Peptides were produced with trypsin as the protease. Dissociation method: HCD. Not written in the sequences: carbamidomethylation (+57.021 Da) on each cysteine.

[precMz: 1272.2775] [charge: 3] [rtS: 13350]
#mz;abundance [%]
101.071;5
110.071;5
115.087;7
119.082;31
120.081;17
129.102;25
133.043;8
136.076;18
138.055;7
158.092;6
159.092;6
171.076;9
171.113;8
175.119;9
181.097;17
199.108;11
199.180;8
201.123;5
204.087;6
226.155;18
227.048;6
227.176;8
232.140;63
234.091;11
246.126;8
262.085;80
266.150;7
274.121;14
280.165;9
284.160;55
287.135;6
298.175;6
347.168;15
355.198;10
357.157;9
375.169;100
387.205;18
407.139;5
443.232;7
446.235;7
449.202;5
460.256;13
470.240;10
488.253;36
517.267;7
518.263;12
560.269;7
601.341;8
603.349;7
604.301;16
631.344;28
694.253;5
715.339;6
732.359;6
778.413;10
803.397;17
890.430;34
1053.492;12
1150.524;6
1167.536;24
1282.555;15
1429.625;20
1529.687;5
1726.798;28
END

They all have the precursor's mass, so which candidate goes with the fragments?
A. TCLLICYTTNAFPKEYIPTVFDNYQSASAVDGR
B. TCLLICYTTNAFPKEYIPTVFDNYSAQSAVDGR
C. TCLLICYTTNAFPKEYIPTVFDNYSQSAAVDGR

Result: B, TCLLICYTTNAFPKEYIPTVFDNYSAQSAVDGR.

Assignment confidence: 0.99
Fragment ions:
ion	m/z
y1	175.119
y2	232.140
y3	347.168
y4	446.235
y5	517.267
y6	604.301
y7	732.359
y8	803.397
y9	890.430
y10	1053.492
y11	1167.536
y12	1282.555
y13	1429.625
y16	1726.798
b2	262.085
b3	375.169
b4	488.253
b5	601.341
y1-NH3	158.092
y7-NH3	715.339
b3-H2O	357.157
b4-H2O	470.240
a2	234.091
a4	460.256
int(AV)	171.113
int(PT-H2O)	181.097
int(PT)	199.108
int(LL-CO)	199.180
int(TV)	201.123
int(PK)	226.155
int(LL)	227.176
int(CL-CO)	246.126
int(CL)	274.121
int(PTV-H2O)	280.165
int(TNA)	287.135
int(PTV)	298.175
int(PKE)	355.198
int(CLL)	387.205
int(PKEY)	518.263
int(PTVFD)	560.269
int(PKEYI)	631.344
immonium Q	101.071
immonium F	120.081
immonium C(cam)	133.043
immonium Y	136.076